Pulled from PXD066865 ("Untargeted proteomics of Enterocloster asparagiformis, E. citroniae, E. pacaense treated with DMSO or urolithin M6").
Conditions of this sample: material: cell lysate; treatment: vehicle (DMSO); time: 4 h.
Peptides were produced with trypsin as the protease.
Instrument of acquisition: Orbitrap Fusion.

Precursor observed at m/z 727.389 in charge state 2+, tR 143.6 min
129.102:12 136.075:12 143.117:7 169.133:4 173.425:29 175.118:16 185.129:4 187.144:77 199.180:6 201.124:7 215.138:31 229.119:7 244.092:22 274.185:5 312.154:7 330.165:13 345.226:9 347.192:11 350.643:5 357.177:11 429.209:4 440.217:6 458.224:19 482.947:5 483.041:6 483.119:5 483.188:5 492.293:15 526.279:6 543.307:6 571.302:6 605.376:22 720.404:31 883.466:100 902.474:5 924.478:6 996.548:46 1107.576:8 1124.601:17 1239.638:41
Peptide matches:
#1 TLDQIYDLFAVR (99%)
Mods: none | Matched intensity: 81% | Cleavages seen: 10 of 11 | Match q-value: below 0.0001 | Measured neutral mass: 1452.763 Da | Stretches of unproven order: T1-L2
Explained peaks:
129.102 12 unknown
136.075 12 imm. Y
143.117 7 unknown
169.133 4 unknown
173.425 29 unknown
175.118 16 y1
185.129 4 unknown
187.144 77 a2
199.180 6 unknown
201.124 7 int LD-28
215.138 31 b2
229.119 7 int LD
244.092 22 int DQ
274.185 5 y2
312.154 7 b3-18
330.165 13 b3
345.226 9 y3
347.192 11 unknown
350.643 5 unknown
357.177 11 int LDQ
429.209 4 unknown
440.217 6 b4-18
458.224 19 b4
482.947 5 unknown
483.041 6 unknown
483.119 5 unknown
483.188 5 unknown
492.293 15 y4
526.279 6 unknown
543.307 6 unknown
571.302 6 b5
605.376 22 y5
720.404 31 y6
883.466 100 y7
902.474 5 unknown
924.478 6 unknown
996.548 46 y8
1107.576 8 y9-17
1124.601 17 y9
1239.638 41 y10